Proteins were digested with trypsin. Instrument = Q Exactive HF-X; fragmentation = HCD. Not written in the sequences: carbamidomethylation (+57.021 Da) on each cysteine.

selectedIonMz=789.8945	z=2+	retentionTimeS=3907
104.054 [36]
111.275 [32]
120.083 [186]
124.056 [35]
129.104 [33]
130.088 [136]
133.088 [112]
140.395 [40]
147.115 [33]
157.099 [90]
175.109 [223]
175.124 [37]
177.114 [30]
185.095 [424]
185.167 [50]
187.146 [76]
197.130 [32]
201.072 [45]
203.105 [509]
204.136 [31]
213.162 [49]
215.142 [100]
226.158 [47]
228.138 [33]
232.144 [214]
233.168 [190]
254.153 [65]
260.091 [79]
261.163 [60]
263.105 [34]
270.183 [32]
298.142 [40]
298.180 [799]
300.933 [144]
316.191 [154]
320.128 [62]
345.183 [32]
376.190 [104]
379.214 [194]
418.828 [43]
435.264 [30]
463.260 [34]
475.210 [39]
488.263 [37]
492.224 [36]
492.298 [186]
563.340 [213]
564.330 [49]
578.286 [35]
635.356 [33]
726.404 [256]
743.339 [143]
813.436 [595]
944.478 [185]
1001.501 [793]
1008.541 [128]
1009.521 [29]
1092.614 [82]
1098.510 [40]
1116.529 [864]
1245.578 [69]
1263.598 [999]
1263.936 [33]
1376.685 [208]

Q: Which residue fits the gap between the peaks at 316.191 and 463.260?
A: Taking the difference yields 147.069, in agreement with phenylalanine (F), residue mass 147.068.

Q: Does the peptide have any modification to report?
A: Nope.

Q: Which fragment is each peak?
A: 232.144 y2 +GR, 379.214 y3 +F, 492.298 y4 +L, 563.340 y5 +A, 726.404 y6 +Y, 813.436 y7 +S, 944.478 y8 +M, 1001.501 y9 +G, 1116.529 y10 +D, 1263.598 y11 +F, 1376.685 y12 +I, 203.105 b2 +TT, 316.191 b3 +I, 463.260 b4 +F, 578.286 b5 +D, 1098.510 y10-H2O, 1245.578 y11-H2O, 185.095 b2-H2O, 298.180 b3-H2O, 175.109 a2, 435.264 a4, 187.146 int. TI-CO, 197.130 int. TI-H2O, 215.142 int. TI, 233.168 int. IF-CO, 261.163 int. IF, 263.105 int. FD, 320.128 int. FDG, 376.190 int. IFD, 104.054 imm(M), 120.083 imm(F)

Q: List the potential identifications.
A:
  TTIFDGMSYALFGR [almost certain]

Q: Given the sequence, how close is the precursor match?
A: With a calculated m/z of 789.8847, the error comes to +12.4 ppm.

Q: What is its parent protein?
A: Nuclease SbcCD subunit C (MX635_05955, A0AAW8R805, Carnobacterium divergens), residues 41 to 54; the same sequence is also encoded elsewhere (other genes: 1).